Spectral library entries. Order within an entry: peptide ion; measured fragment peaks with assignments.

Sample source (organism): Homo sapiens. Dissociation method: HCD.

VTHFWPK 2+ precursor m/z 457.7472
110.064 2
110.072 62 immonium H
120.081 6 immonium F
128.107 15
129.102 23 y1-H2O
130.065 5
130.086 9 y1-NH3
136.076 6
138.091 2
147.113 20 y1
166.062 2
173.129 16 a2
175.119 8
195.088 7
201.124 10 b2
202.110 8
214.109 2
219.124 5
221.103 4
226.155 18 y2-H2O
227.139 2 y2-NH3
237.134 5
239.114 17
244.166 55 y2
246.156 21
247.132 9
257.139 9
258.098 39
270.639 2
275.125 67
276.182 3
283.144 2
285.135 17
294.156 4
302.161 100
320.172 31 b3-H2O
324.146 16
329.192 4
334.154 5
338.180 13 b3
348.167 14
356.183 12
357.690 49 y5++
368.172 2 int THF-H2O
386.183 17 int THF
391.193 4
395.231 9
399.207 4 y6-H2O++
408.215 17 y6++
414.177 2
422.197 5
430.245 18 y3
439.218 8
453.204 20
471.214 19 int HFW
485.253 7 b4
544.265 4
572.263 7 int THFW
577.313 25 y4
627.344 2
643.334 2 a5
671.329 5 b5
714.372 14 y5
815.421 4 y6
Probability: 0.99

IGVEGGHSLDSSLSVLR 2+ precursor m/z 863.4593
110.071 20 immonium H
120.081 33
129.102 13
136.075 11
147.112 12
169.134 14
171.112 11 b2
175.119 32 y1
183.076 12
197.128 12
200.103 20
233.128 24
248.159 11
261.122 9
270.107 9
270.181 8 b3
271.178 8 y2-NH3
283.013 10
287.135 11
288.202 23 y2
326.172 13
397.207 8
399.224 9 b4
413.200 9
446.203 11
474.304 17 y4
517.739 9 b11-H2O++
523.767 10
526.253 9
587.388 9 y5
598.324 9 y11-H2O++
607.335 22 y11++
618.322 8
622.331 24 a7
635.841 8 y12++
650.323 37 b7
655.348 13 y13-H2O++
664.352 41 y13++
674.419 11 y6
711.368 8
714.800 10
719.346 10 b8-H2O
719.865 23 b15++
728.874 33 y14++
737.357 16 b8
761.452 58 y7
778.410 22 y15++
780.396 13
806.915 35 y16++
812.385 8
845.451 16
854.454 74 precursor-H2O++
876.479 46 y8
921.390 12
960.450 8
965.472 24 b10
989.567 43 y9
1046.525 32
1076.592 100 y10
1213.662 25 y11
1270.675 18 y12
1327.700 40 y13
1438.689 10
1456.727 11 y14
Probability: 0.99